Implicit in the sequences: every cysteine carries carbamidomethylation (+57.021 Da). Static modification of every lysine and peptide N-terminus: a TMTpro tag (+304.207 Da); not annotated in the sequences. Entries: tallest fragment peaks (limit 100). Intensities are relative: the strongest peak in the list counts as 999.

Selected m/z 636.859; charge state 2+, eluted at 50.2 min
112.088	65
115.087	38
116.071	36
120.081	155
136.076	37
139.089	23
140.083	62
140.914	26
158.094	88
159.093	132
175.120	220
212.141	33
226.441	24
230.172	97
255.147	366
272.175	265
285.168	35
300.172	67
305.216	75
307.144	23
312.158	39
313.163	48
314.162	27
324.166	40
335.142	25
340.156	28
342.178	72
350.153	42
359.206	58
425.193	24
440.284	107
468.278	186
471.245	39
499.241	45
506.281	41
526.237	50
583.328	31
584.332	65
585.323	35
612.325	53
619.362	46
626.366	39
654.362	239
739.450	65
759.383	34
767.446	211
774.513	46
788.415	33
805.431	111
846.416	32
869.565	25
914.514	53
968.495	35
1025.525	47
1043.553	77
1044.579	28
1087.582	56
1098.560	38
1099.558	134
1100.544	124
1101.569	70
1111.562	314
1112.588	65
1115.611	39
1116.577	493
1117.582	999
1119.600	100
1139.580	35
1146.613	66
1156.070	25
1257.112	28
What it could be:
1. YWLFSPR (0.99)
PTMs: only the fixed ones; Molecular formula: C57[13C]7H90N12[15N]2O13; Monoisotopic mass: 1271.6987 Da; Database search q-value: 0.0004; Taxon: Mus musculus
Fragment matches:
mz,ion
175.120,y1+
272.175,y2+
359.206,y3+
506.281,y4+
619.362,y5+
805.431,y6+
468.278,b1+
654.362,b2+
767.446,b3+
914.514,b4+
158.094,y1-NH3+
255.147,y2-NH3+
342.178,y3-NH3+
788.415,y6-NH3+
440.284,a1+
626.366,a2+
739.450,a3+
112.088,Imm-R-NH3
120.081,Imm-F
136.076,Imm-Y
159.093,Imm-W
305.216,tag ion

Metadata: The biological material was derived from Mus musculus. Sample details: material: medial prefrontal cortex. Protein cleavage by trypsin. These spectra were measured on Orbitrap Fusion Lumos.